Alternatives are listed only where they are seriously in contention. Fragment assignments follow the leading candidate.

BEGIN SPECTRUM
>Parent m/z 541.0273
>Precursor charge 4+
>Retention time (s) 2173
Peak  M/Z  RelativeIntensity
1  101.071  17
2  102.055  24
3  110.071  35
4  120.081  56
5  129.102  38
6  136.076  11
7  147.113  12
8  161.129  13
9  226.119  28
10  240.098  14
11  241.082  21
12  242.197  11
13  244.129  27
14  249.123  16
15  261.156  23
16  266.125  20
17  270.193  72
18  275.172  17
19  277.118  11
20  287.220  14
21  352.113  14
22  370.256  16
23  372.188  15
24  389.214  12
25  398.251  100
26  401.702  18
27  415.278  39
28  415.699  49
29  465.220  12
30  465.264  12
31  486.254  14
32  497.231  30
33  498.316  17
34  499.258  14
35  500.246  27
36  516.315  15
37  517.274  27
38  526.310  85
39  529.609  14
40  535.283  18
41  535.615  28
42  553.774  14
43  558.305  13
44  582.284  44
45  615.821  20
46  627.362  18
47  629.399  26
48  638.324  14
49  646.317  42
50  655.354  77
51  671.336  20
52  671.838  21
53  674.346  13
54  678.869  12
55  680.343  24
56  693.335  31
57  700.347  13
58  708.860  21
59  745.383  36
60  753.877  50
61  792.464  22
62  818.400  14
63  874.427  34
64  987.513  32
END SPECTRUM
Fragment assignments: 147.113 = y1, 261.156 = y2, 389.214 = y3, 517.274 = y4, 646.317 = y5, 745.383 = y6, 874.427 = y7, 987.513 = y8, 558.305 = y9^2, 615.821 = y10^2, 680.343 = y11^2, 753.877 = y12^2, 818.400 = y13^2, 270.193 = b2, 398.251 = b3, 526.310 = b4, 655.354 = b5, 708.860 = b11^2, 129.102 = y1-H2O, 244.129 = y2-NH3, 372.188 = y3-NH3, 500.246 = y4-NH3, 671.336 = y11-H2O^2, 638.324 = b5-NH3, 700.347 = b11-NH3^2, 242.197 = a2, 370.256 = a3, 498.316 = a4, 627.362 = a5, 249.123 = EF-CO internal, 277.118 = EF internal, 486.254 = EDKL internal, 101.071 = Imm-Q, 102.055 = Imm-E, 120.081 = Imm-F, 671.838 = y11-H2O^2 M+1
What it could be:
#1 RLQQEFEDKLEVEQQNK (99%)
Modifications: none | Formula: C92H149N27O33 | Calculated monoisotopic mass: 2160.0811 Da | Mass error: -0.5 ppm | Explained intensity: 64% | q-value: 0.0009 | Species: Homo sapiens | Residues the ladder does not order: R1-L2

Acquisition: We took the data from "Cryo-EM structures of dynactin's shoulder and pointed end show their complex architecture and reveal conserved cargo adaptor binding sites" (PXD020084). The sample was obtained from Homo sapiens. Sample details: run type: fraction series; material: purified dynactin complex from brain; treatment: BS3 crosslinking; dose: 1.5 mM BS3; time: 2 hours crosslinking at 4 °C; extract: strong cation exchange crosslink enrichment; fraction: SCX fractions 22-23. Proteins were subjected to digestion with trypsin. Data were collected on Orbitrap Fusion Lumos.